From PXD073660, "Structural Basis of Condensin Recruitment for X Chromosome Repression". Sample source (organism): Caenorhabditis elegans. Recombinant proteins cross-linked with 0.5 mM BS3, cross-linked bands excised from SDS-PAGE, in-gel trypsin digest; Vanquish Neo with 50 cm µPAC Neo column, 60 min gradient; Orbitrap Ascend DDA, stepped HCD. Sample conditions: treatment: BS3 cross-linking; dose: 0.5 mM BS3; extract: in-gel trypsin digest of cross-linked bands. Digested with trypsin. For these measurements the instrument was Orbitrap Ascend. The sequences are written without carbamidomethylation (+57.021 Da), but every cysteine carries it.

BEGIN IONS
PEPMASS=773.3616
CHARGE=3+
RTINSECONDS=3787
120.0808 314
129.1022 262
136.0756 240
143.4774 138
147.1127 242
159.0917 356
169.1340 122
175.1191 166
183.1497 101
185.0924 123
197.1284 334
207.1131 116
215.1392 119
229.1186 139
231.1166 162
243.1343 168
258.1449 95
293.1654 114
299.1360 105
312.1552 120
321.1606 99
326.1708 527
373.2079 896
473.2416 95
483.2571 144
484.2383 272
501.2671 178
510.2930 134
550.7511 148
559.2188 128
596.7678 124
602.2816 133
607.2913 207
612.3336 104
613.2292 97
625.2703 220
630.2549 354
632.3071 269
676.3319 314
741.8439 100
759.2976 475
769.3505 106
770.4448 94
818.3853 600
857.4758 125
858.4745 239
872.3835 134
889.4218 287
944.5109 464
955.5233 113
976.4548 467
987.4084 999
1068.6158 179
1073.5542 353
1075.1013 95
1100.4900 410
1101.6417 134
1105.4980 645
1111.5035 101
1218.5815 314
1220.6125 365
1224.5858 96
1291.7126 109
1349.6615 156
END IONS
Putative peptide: [Delta:H(2)C(2)]-TMADNAELDIIESAWMQPEK
Certainty: 0.40
Interpreted peaks: 147.1127 y1 +K, 373.2079 y3 +PE, 501.2671 y4 +Q, 632.3071 y5 +M, 818.3853 y6 +W, 889.4218 y7 +A, 976.4548 y8 +S, 1105.4980 y9 +E, 1218.5815 y10 +I, 559.2188 b5, 630.2549 b6 +A, 759.2976 b7 +E, 872.3835 b8 +L, 987.4084 b9 +D, 1100.4900 b10 +I, 129.1022 y1-H2O, 258.1449 y2-H2O, 483.2571 y4-H2O, 484.2383 y4-NH3, 613.2292 b6-NH3, 231.1166 a2, 215.1392 internal EL-CO, 229.1186 internal LD, 243.1343 internal EL, 159.0917 imm W